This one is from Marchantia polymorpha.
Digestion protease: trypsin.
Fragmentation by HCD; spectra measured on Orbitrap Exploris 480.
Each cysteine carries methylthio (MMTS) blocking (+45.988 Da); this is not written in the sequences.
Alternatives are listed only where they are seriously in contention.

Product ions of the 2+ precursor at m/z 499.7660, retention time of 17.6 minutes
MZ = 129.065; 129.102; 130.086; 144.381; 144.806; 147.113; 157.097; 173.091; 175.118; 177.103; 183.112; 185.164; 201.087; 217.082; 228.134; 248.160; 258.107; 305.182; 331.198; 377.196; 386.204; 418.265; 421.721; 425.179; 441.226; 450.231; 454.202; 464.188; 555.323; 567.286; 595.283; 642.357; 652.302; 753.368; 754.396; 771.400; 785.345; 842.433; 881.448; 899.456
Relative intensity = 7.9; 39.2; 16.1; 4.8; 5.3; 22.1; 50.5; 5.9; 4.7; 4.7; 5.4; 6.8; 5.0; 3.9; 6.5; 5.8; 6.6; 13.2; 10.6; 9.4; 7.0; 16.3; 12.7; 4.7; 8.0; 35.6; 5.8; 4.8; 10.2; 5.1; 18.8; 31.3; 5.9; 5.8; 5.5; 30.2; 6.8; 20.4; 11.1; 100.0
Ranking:
1. VGAESHLGTK (confidence 99%)
Modifications: none
Monoisotopic mass: 997.5193 Da
Matched intensity: 83%
Cleavages seen: 9 of 9
Protein match: Ferredoxin--nitrite reductase, chloroplastic (Mp_3g24720, A0AAF6B4F9)
Location: 581-590
Protein's organism: Marchantia polymorpha
Residues whose order the peaks leave open: none
Ion assignments:
| m/z | ion |
|---|---|
| 129.065 | internal GA |
| 129.102 | a2 |
| 130.086 | y1-NH3 |
| 147.113 | y1 |
| 157.097 | b2 |
| 173.091 | internal AE-CO |
| 201.087 | internal AE |
| 217.082 | internal ES |
| 228.134 | b3 |
| 248.160 | y2 |
| 258.107 | internal GAE |
| 305.182 | y3 |
| 377.196 | y7-H2O^2+ |
| 386.204 | y7^2+ |
| 418.265 | y4 |
| 421.721 | y8^2+ |
| 425.179 | internal AESH |
| 441.226 | y9-H2O^2+ |
| 450.231 | y9^2+ |
| 555.323 | y5 |
| 642.357 | y6 |
| 771.400 | y7 |
| 842.433 | y8 |
| 881.448 | y9-H2O |
| 899.456 | y9 |